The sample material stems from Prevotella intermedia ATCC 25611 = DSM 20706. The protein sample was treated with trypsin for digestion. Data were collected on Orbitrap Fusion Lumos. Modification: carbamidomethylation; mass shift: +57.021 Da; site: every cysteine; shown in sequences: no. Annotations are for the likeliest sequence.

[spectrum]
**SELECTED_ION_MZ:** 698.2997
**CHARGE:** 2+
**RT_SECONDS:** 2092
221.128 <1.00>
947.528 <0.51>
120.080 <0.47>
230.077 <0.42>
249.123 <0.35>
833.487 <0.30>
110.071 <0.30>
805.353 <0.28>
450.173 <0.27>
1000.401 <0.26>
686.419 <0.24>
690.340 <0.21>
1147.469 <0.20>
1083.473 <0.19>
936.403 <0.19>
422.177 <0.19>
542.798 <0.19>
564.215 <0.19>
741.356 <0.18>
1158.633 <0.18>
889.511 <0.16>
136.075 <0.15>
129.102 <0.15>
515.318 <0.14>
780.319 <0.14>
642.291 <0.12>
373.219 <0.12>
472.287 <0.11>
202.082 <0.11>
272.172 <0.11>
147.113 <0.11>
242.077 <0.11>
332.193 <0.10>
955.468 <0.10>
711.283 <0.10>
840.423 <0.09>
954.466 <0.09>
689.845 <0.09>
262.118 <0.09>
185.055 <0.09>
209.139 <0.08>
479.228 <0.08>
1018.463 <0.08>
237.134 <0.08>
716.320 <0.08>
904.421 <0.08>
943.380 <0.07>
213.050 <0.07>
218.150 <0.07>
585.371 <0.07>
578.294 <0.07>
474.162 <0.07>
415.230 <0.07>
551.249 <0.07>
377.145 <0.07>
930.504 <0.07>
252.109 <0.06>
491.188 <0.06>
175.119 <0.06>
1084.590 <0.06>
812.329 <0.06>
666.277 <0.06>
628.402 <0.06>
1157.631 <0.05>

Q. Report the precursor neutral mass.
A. That works out to 1394.585 Da: (m/z − 1.00728) × 2.

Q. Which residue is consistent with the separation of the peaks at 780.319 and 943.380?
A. The peaks are 163.061 apart, matching tyrosine (Y) with residue mass 163.063.

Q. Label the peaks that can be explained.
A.
  221.13 a2
  120.08 imm(F)
  249.12 b2
  1000.40 y9
  1147.47 y10
  1083.47 y10-CH4SO
  936.40 y9-CH4SO
  136.08 imm(Y)
  129.10 y1-H2O
  780.32 y7
  147.11 y1
  716.32 y7-CH4SO
  943.38 y8
  218.15 y2
  551.25 y5
  666.28 y6

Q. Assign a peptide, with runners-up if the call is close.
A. TFFGYNDM[Oxidation]ADAK
ID confidence: 99%
Apparently also in the isolation window: DNFNVYYM[Oxidation]GQK (2+, m/z 697.80): b2 230.08, y3 332.19, b3 377.15, y4 479.23, b4 491.19, y5 642.29, y6 805.35, y7 904.42, y8 1018.46